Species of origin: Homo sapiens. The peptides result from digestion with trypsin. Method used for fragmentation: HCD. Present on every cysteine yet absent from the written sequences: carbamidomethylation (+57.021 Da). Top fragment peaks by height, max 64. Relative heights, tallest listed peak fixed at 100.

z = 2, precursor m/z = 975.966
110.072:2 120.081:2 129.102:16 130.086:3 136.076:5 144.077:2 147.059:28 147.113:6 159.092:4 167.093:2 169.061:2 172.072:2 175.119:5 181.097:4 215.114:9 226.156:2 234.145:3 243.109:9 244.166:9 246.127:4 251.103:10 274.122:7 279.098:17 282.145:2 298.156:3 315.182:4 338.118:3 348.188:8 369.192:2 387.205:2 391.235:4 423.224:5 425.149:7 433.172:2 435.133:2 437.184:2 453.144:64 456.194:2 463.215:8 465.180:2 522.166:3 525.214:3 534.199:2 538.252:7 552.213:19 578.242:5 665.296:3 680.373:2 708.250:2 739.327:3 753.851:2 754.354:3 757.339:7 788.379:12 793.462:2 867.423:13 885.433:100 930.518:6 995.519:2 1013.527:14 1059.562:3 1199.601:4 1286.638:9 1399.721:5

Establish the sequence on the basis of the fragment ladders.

Taking the precursor at m/z 975.966 with its charge of 2+, we get a neutral mass of 1949.917 Da.

In the y series, reading runs from the C-terminus and begins at water plus a proton (19.018):
y1 147.113: +128.095 = K
y2 234.145: +87.032 = S
y? 348.188: +114.043 = maybe N, or G + G
y? 463.215: +115.027 = D
y? 578.242: +115.027 = D
y? 788.379: +210.137 = possibly L/I + P (order not shown)
y? 885.433: +97.054 = P
y? 1013.527: +128.094 = K
y? 1199.601: +186.074 = W
y? 1286.638: +87.037 = S
y? 1399.721: +113.083 = L/I
What is left from the last y ion to MH+: 551.20 = an open gap

b series, read from the N-terminus, beginning at a proton (1.007):
b? 453.144: +452.137 = an open gap
b? 552.213: +99.069 = V
b? 665.296: +113.083 = L/I

Result: [452.137 Da]VLSWKP[210.137 Da]DD[114.043 Da]SK, incomplete where a mass is shown. I and L are not distinguished.

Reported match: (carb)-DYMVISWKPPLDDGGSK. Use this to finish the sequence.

Gap 452.137 -> (carb)-DYM (452.137)
Gap 210.137 -> PL (210.137)
Gap 114.043 -> GG (114.043)
Calculated mass 1949.919 Da; observed 1949.917 Da.

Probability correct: 0.99
Peak assignments: 129.102 is y(1)-H2O; 130.086 is y(1)-NH3; 136.076 is Y immonium; 147.113 is y(1); 159.092 is W immonium; 226.156 is int(KP); 234.145 is y(2); 315.182 is int(WK); 348.188 is y(4); 369.192 is int(ISW-H2O); 387.205 is int(ISW); 423.224 is int(PPLD); 425.149 is a(3); 435.133 is b(3)-H2O; 453.144 is b(3); 463.215 is y(5); 534.199 is b(4)-H2O; 538.252 is int(PPLDD); 552.213 is b(4); 578.242 is y(6); 665.296 is b(5); 788.379 is y(8); 867.423 is y(9)-H2O; 885.433 is y(9); 995.519 is y(10)-H2O; 1013.527 is y(10); 1199.601 is y(11); 1286.638 is y(12); 1399.721 is y(13)